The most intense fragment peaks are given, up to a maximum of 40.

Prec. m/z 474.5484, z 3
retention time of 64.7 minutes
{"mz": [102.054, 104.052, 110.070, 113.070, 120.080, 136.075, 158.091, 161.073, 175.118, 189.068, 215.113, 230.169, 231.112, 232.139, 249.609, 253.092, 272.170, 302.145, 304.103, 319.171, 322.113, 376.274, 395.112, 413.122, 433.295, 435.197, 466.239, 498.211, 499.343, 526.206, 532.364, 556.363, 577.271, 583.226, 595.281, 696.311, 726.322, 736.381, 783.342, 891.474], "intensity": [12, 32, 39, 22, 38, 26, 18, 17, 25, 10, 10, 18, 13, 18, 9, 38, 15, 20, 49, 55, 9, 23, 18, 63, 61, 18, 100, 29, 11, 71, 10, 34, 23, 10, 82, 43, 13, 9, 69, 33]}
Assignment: HDC(cam)LLGMEFSGR
Reliability: very strong
PTMs: carbamidomethylation on C3; Precursor mass error: +0.4 ppm; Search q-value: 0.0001; From protein: Fatty acid synthase (FASN, A0ABI7YDG3); Location: 1750-1761; Taxon: Felis catus
Interpreted peaks: 102.05 -> immonium E | 104.05 -> immonium M | 110.07 -> immonium H | 120.08 -> immonium F | 158.09 -> y1-17 | 161.07 -> internal-GM-28 | 175.12 -> y1 | 189.07 -> internal-GM | 215.11 -> y2-17 | 232.14 -> y2 | 253.09 -> b2 | 302.15 -> y3-17 | 319.17 -> y3 | 395.11 -> b3-18 | 413.12 -> b3 | 466.24 -> y4 | 498.21 -> a4 | 526.21 -> b4 | 577.27 -> y5-18 | 595.28 -> y5 | 696.31 -> b6 | 726.32 -> y6 | 783.34 -> y7

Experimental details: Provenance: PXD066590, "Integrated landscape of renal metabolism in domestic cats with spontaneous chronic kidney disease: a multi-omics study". Biological source: Felis catus. enzyme=trypsin. These spectra were measured on Orbitrap Fusion Lumos.